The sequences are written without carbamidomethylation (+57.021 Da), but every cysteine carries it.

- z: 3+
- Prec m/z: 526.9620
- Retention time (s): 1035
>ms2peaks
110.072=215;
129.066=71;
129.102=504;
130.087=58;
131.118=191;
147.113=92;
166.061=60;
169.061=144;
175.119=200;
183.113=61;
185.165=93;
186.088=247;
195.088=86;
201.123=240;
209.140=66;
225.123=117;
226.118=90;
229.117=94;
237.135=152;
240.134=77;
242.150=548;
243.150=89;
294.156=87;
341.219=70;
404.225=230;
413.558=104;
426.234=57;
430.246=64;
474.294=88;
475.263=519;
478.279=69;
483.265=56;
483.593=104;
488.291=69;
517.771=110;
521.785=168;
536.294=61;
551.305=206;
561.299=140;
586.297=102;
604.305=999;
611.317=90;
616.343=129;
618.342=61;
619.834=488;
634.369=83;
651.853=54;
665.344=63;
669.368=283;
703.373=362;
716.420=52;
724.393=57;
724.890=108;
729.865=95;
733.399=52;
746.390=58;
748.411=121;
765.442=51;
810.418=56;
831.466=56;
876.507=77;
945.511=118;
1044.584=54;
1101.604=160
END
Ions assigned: y1 175.119 | y4 404.225 | y5 475.263 | y6 604.305 | y7 703.373 | y8 831.466 | y9 945.511 | y10 1044.584 | y11 1101.604 | y11++ 551.305 | y12++ 619.834 | y12+++ 413.558 | y13++ 669.368 | y14++ 733.399 | b2 242.150 | b3 341.219 | b4 478.279 | b6 634.369 | b7 748.411 | b8 876.507 | b9++ 488.291 | y6-H2O 586.297 | y12-NH3++ 611.317 | y14-H2O++ 724.393 | y14-NH3++ 724.890 | b2-NH3 225.123 | b8-NH3++ 430.246 | int AG 129.066 | int HG 195.088 | int VE-CO 201.123 | int VH-CO 209.140 | int VE 229.117 | int VH 237.135 | int VHG 294.156 | immonium H 110.072
Hits:
1. IQVHGVNKVEAGTAR, 0.99
Modified residues: none; Elemental formula: C67H115N23O21; Precursor mass error: +0.2 ppm; Bond coverage: 12 of 14; Neutral mass: 1577.864 Da

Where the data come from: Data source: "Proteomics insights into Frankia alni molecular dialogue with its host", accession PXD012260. The sample was taken from Frankia alni ACN14a. Recorded for this sample: strain: ACN14a. Cleaved with trypsin. Instrument | Q Exactive.